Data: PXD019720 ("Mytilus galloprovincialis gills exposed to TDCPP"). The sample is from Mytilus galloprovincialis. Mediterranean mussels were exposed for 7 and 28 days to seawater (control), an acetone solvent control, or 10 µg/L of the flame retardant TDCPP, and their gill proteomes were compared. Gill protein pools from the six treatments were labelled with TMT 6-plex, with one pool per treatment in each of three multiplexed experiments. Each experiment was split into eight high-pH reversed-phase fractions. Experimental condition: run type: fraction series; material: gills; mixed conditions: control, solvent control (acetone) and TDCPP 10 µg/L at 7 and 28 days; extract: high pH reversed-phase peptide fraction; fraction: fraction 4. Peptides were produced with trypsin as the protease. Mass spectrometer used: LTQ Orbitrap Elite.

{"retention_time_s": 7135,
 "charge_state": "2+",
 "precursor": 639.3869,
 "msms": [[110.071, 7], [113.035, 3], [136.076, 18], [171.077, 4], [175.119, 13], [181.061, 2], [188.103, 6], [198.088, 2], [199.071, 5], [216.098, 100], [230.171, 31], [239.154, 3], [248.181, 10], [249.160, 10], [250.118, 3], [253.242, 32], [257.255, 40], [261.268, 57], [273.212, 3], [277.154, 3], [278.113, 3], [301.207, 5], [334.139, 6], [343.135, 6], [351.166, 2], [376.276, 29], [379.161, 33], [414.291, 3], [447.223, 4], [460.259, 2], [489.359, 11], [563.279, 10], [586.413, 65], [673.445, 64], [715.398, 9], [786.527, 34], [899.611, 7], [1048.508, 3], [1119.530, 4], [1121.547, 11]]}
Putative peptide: TNYIISPLK[TMT6plex]
P(correct): 0.99
Other contenders: none found
Modified residues: a TMT 6/10/11-plex tag on K9
Elemental formula: C57[13C]4H101N12[15N]O16
Calculated mass: 1276.7594 Da
Bond coverage: 7 of 8
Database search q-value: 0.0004
Protein: Link domain-containing protein (MGAL_10B058414, A0A8B6BRW7)
Species: Mytilus galloprovincialis
Precursor neutral mass: 1276.759 Da
Order taken from the database: T1-N2
Labelled peaks:
  136.076 imm(Y)
  188.103 a2
  198.088 b2-H2O
  199.071 b2-NH3
  216.098 b2
  230.171 cleaved tag
  249.160 int(YI-CO)
  250.118 int(NY-CO)
  277.154 int(YI)
  278.113 int(NY)
  351.166 a3
  376.276 y1
  379.161 b3
  489.359 y2
  586.413 y3
  673.445 y4
  786.527 y5
  899.611 y6